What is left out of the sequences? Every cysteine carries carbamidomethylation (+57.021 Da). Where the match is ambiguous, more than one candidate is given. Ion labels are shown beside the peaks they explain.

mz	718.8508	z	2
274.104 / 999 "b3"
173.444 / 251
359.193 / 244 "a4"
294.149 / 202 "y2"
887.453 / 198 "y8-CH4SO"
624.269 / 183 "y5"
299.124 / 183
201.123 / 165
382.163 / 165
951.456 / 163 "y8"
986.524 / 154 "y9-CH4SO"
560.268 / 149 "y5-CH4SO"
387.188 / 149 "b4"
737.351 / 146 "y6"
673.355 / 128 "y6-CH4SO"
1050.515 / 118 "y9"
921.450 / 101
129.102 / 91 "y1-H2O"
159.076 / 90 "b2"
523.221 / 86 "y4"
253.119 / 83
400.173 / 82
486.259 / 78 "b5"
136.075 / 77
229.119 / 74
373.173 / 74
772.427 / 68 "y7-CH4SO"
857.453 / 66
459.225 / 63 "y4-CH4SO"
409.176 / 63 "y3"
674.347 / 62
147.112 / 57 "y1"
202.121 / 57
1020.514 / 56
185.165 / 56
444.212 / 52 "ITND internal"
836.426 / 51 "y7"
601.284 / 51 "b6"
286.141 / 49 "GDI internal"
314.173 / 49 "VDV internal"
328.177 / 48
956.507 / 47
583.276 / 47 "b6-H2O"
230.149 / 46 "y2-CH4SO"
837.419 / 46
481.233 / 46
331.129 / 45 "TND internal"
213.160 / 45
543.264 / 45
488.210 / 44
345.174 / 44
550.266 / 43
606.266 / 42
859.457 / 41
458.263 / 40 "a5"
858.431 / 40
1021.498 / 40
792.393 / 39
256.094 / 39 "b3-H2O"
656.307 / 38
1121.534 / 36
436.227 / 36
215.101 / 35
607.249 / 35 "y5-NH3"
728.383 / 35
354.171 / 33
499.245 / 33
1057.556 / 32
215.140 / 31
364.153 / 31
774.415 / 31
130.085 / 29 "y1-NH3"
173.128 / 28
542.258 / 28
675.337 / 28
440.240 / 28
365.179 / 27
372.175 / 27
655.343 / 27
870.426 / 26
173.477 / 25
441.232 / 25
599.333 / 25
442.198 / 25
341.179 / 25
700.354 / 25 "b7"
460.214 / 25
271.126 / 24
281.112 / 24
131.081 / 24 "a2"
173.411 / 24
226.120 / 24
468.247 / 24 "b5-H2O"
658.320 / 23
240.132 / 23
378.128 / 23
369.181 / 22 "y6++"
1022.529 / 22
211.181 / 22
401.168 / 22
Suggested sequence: TGDIVDVITNDM(+15.99)K
Probability: 99%
Other contenders: none in contention
Mods: oxidation on M12
Mass error: +0.4 ppm
Bonds covered: 11 of 12
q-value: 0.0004
Protein match: Met-10+ like-protein (HMPREF0397_0168, D5RAD3)
Location: 35-47
Taxon: Fusobacterium nucleatum
Observed mass: 1435.687 Da

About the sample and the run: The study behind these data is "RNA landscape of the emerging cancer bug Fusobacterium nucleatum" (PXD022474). Sample source (organism): Fusobacterium nucleatum subsp. nucleatum ATCC 23726. Sample conditions: strain: ATCC 23726. The proteins had been digested by trypsin. Instrument: Orbitrap Fusion, HCD.